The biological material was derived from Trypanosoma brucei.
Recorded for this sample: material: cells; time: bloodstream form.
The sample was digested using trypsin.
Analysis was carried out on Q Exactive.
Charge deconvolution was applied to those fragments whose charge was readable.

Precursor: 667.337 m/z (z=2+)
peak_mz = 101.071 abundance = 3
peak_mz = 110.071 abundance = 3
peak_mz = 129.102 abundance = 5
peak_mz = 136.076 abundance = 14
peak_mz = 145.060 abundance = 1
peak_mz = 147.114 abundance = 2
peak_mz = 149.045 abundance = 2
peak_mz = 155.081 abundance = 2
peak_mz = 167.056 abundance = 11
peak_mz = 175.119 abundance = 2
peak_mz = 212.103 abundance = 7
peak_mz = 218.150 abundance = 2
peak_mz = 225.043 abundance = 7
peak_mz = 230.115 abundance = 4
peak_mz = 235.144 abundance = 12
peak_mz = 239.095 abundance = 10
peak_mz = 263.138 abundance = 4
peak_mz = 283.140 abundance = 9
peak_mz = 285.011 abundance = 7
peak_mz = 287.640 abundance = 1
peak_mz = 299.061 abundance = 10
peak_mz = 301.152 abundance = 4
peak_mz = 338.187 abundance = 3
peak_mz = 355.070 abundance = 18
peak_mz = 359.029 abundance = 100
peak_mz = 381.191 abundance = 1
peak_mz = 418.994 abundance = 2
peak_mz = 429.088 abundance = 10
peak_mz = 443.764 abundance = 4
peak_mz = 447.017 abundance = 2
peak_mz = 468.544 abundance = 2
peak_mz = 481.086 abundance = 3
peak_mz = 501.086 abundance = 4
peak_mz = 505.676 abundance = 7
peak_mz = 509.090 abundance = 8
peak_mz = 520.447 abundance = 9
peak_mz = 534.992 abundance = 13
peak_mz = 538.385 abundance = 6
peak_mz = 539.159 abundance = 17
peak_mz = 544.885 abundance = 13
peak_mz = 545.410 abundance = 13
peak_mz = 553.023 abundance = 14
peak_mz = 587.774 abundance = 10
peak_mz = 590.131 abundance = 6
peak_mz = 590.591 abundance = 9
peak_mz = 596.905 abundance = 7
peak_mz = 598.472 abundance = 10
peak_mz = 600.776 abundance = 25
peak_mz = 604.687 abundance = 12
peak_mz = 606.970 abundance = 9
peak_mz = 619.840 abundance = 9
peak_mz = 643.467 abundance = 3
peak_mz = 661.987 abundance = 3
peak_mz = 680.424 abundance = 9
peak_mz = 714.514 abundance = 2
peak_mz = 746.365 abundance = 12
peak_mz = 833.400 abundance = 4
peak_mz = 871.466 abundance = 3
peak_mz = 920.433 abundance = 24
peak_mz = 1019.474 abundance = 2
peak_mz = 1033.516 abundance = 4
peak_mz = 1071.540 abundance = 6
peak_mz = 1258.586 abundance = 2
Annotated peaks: y9 920.433; y7 746.365; b4-H2O 283.140; b3-H2O 212.103; y1-H2O 129.102; y10 1033.516; b4 301.152; y8 833.400; b3 230.115; a2 101.071; y1 147.114
Peptide call: GATALSSPTEGSQK, 90%
Bonds covered: 6 of 13 | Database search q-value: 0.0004 | Source protein: Uncharacterized protein (Tb10.70.3540, Q38BL7) | Order not fixed by the main ion series: G1-T3, P8-Q13